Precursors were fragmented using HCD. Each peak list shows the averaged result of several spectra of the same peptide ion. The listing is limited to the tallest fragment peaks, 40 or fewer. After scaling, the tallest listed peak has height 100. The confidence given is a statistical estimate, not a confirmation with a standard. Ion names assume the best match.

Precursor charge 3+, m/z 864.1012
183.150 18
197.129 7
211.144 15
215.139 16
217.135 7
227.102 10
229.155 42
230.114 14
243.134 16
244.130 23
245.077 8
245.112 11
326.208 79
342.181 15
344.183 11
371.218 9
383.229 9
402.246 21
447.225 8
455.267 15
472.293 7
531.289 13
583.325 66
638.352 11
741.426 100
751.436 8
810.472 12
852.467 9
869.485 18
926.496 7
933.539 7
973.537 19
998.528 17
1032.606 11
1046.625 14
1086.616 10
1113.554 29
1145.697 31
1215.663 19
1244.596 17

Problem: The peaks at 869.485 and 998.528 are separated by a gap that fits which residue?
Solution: Here the gap is 129.043, a match for glutamate (E) with its residue mass of 129.043.

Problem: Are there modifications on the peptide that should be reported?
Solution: No modification to report.

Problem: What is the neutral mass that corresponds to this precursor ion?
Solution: Result 2589.282 Da; calc: (m/z − 1.00728) × 3.

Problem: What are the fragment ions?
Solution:
* 741.426 = y7
* 1113.554 = y10
* 402.246 = y4
* 973.537 = b9
* 1215.663 = b11
* 869.485 = y8
* 1244.596 = y11
* 998.528 = y9
* 531.289 = y5
* 810.472 = b8
* 1086.616 = b10
* 371.218 = y7^2+

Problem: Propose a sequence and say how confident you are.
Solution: TPLTVLQGYLEMMDEQPLEGAVR
Assignment confidence: almost certain, 98%

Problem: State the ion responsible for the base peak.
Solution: m/z 741.426, ion y7, the last 7 residues (PLEGAVR), charge 1+.

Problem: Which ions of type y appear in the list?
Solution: y4, y5, y7, y8, y9, y10 and y11.

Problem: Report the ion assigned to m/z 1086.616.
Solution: For m/z 1086.616, the assignment is b10: the first 10 residues (TPLTVLQGYL), charge 1+.